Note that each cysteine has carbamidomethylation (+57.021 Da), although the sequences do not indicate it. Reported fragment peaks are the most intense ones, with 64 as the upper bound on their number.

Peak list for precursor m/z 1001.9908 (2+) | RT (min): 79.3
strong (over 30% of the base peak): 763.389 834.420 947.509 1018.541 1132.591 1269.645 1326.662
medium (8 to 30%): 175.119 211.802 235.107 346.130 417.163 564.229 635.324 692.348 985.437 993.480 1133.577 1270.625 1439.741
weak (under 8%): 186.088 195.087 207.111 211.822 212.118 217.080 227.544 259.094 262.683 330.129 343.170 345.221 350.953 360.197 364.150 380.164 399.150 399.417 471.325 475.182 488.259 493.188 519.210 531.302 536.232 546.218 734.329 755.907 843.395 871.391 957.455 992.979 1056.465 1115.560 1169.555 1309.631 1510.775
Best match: FSEEAIGHNALAAGFQGQR
Probability correct: 99%
Modified residues: none
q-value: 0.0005
Measured neutral mass: 2001.967 Da
Peak identities:
mz,ion
175.12,y1
186.09,internal NA
195.09,internal GH
207.11,a2
217.08,internal SE
235.11,b2
259.09,internal EE
330.13,internal EEA
343.17,y3-NH3
360.20,y3
364.15,b3
380.16,internal GHNA
417.16,internal SEEA
475.18,b4-H2O
488.26,y4
493.19,b4
536.23,a5
546.22,b5-H2O
564.23,b5
635.32,y5
692.35,y6
734.33,b7
755.91,y15 2+
763.39,y7
834.42,y8
843.40,a8
871.39,b8
947.51,y9
985.44,b9
992.98,parent-H2O 2+
993.48,parent-NH3 2+
1018.54,y10
1056.47,b10
1115.56,y11-NH3
1132.59,y11
1133.58,y11 13C
1169.56,b11
1269.65,y12
1309.63,y13-NH3
1326.66,y13
1439.74,y14
1510.78,y15

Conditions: Sample conditions: organism: human gut metagenome; material: feces. Digestion enzyme: trypsin. The peptides were measured on Q Exactive HF.